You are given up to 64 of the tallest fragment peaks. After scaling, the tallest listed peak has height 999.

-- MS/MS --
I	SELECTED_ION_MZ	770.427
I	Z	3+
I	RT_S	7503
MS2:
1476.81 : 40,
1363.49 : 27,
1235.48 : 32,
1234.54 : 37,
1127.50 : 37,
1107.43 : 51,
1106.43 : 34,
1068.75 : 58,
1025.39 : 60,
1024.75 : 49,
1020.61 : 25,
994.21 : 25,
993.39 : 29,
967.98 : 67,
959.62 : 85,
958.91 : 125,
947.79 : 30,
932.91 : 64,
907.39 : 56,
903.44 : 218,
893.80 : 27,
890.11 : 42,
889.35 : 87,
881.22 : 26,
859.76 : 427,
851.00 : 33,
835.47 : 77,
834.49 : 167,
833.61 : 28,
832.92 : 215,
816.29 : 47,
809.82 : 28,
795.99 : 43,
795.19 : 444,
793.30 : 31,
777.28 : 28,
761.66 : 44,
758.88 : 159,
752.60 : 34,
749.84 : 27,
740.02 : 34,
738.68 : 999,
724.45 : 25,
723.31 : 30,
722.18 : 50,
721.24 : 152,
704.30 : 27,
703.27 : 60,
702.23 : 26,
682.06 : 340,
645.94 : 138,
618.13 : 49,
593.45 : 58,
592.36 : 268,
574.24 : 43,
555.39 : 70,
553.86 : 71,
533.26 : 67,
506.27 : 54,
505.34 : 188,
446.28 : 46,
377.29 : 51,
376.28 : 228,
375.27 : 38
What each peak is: {"376.28": "y1", "505.34": "y2", "592.36": "y3", "721.24": "y4", "834.49": "y5", "553.86": "b8(2+)", "682.06": "b10(2+)", "738.68": "b11(2+)", "795.19": "b12(2+)", "859.76": "b13(2+)", "903.44": "b14(2+)", "758.88": "y11-NH3(2+)", "958.91": "b15-H2O(2+) or b15-NH3(2+)", "377.29": "y1+i", "506.27": "y2+i", "593.45": "y3+i", "722.18": "y4+i", "835.47": "y5+i"}
Candidate: (tmt)-LEAAYTDLQQILESEK(tmt), probability 0.99
Modifications: a TMT 6/10/11-plex tag on the N-terminus and a TMT 6/10/11-plex tag on K16 | Formula: C97[13C]8H171N21[15N]2O34 | Theoretical neutral mass: 2308.2568 Da | Intensity explained: 65% | Protein: Tubulin-specific chaperone A (Tbca, P48428) | Species: Mus musculus

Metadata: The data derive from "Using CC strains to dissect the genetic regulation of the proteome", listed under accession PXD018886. Sample source (organism): Mus musculus. Proteins were proteolysed with trypsin. Which instrument and fragmentation? Orbitrap Fusion Lumos and CID. MS2 resolution: low (0.5 m/z tolerance).